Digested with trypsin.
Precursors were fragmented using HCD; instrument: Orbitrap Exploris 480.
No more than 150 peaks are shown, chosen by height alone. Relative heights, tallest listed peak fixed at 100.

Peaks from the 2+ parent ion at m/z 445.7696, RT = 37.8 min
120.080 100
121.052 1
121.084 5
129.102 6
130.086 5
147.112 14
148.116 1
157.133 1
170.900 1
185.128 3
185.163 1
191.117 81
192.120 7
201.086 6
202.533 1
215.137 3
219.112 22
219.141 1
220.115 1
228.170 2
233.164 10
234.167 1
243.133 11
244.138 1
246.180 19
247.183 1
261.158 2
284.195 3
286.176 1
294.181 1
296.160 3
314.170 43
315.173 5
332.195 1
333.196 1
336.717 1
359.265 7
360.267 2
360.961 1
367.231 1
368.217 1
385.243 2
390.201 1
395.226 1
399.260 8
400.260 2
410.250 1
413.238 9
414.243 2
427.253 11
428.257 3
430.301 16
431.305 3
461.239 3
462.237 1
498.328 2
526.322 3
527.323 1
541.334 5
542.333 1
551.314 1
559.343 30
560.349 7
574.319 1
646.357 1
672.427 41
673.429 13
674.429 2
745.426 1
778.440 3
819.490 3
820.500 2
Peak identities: 120.080 imm F | 121.084 imm F isotope | 129.102 y1-H2O | 130.086 y1-NH3 | 147.112 y1 | 148.116 y1 isotope | 157.133 internal-AL-CO | 185.128 internal-AL | 191.117 a2 | 192.120 a2 isotope | 201.086 internal-EA | 215.137 internal-IE-CO | 219.112 b2 | 220.115 b2 isotope | 228.170 y2-H2O | 233.164 internal-FI-CO | 234.167 internal-FI-CO isotope | 243.133 internal-IE | 244.138 internal-IE isotope | 246.180 y2 | 247.183 y2 isotope | 261.158 internal-FI | 284.195 internal-ALV | 296.160 internal-IEA-H2O | 314.170 internal-IEA | 315.173 internal-IEA isotope | 332.195 b3 | 336.717 y6 2+ | 359.265 y3 | 360.267 y3 isotope | 390.201 internal-FIE | 410.250 y7 2+ | 413.238 internal-EALV | 414.243 internal-EALV isotope | 427.253 internal-IEAL | 428.257 internal-IEAL isotope | 430.301 y4 | 431.305 y4 isotope | 461.239 b4 | 541.334 y5-H2O | 542.333 y5-H2O isotope | 559.343 y5 | 560.349 y5 isotope | 672.427 y6 | 673.429 y6 isotope | 674.429 y6 2nd isotope | 819.490 y7 | 820.500 y7 isotope
Possible peptides:
- AFIEALVK (prob. 0.99)
Calculated monoisotopic mass: 889.5273 Da | Precursor error: -3.0 ppm | Share of listed intensity explained: 93% | Observed mass: 889.525 Da | Order taken from the database: none